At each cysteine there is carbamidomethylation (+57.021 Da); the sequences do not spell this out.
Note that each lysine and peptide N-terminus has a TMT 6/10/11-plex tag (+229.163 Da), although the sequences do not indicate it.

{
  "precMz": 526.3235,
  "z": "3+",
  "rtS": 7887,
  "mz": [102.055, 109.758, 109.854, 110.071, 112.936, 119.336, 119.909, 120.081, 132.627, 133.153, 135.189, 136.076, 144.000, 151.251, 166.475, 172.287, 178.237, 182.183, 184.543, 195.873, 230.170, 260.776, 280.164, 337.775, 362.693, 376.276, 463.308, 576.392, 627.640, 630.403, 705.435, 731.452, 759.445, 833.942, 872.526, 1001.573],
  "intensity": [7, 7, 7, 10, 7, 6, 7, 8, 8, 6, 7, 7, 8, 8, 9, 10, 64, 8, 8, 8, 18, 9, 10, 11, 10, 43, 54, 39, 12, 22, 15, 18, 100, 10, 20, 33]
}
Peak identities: y1 = 376.276, y2 = 463.308, y3 = 576.392, y4 = 705.435, b4 = 630.403, b5 = 759.445, b6 = 872.526, b7 = 1001.573, a5 = 731.452, immonium E = 102.055, whole tag = 230.170
Putative peptide: LSSLELELSK, confident
PTMs: only the fixed ones | Molecular formula: C65[13C]8H127N13[15N]2O22 | Calculated monoisotopic mass: 1575.9489 Da | Bonds covered: 6 of 9 | From protein: Valine--tRNA ligase, mitochondrial (VARS2, A0ABI7YC56) | Species: Felis catus | Measured neutral mass: 1575.949 Da | Residues the ladder does not order: L1-L4

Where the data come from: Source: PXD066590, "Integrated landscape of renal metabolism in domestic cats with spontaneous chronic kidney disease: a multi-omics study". organism=Felis catus. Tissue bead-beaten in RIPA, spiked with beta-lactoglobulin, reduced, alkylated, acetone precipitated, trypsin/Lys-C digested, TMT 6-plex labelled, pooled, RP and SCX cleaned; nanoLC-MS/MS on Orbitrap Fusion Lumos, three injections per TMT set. Recorded for this sample: material: kidney medulla. Cleaved with trypsin. Spectra were acquired on Orbitrap Fusion Lumos.